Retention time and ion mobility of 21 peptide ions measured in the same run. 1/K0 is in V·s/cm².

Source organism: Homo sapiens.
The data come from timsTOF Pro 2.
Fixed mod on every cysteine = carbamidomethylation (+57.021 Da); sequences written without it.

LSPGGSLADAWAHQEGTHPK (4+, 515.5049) RT 54.6 min; 1/K0 = 0.826
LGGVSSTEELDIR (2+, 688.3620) RT 59.3 min; 1/K0 = 1.015
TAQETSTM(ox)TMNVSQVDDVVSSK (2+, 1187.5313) RT 61.1 min; 1/K0 = 1.290
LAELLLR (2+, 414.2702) RT 63.3 min; 1/K0 = 0.798
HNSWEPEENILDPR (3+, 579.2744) RT 62.3 min; 1/K0 = 0.829
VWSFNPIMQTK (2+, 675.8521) RT 76.1 min; 1/K0 = 0.981
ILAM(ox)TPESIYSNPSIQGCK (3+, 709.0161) RT 64.7 min; 1/K0 = 0.969
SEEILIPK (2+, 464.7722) RT 54.1 min; 1/K0 = 0.844
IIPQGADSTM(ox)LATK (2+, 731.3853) RT 48.1 min; 1/K0 = 1.032
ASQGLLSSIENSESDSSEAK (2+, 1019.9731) RT 62.9 min; 1/K0 = 1.213
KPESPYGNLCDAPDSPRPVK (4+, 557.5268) RT 45.8 min; 1/K0 = 0.899
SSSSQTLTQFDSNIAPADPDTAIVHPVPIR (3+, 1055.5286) RT 80.6 min; 1/K0 = 1.108
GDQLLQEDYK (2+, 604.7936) RT 48.3 min; 1/K0 = 0.931
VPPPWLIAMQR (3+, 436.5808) RT 81.4 min; 1/K0 = 0.779
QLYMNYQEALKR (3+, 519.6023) RT 56.8 min; 1/K0 = 0.833
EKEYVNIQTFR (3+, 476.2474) RT 53.3 min; 1/K0 = 0.816
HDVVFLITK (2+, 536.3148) RT 58.9 min; 1/K0 = 0.905
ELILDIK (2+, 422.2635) RT 65.8 min; 1/K0 = 0.805
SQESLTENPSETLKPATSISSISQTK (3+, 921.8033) RT 64.0 min; 1/K0 = 1.050
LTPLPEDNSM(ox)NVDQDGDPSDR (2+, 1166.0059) RT 54.9 min; 1/K0 = 1.234
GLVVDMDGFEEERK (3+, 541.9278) RT 63.8 min; 1/K0 = 0.850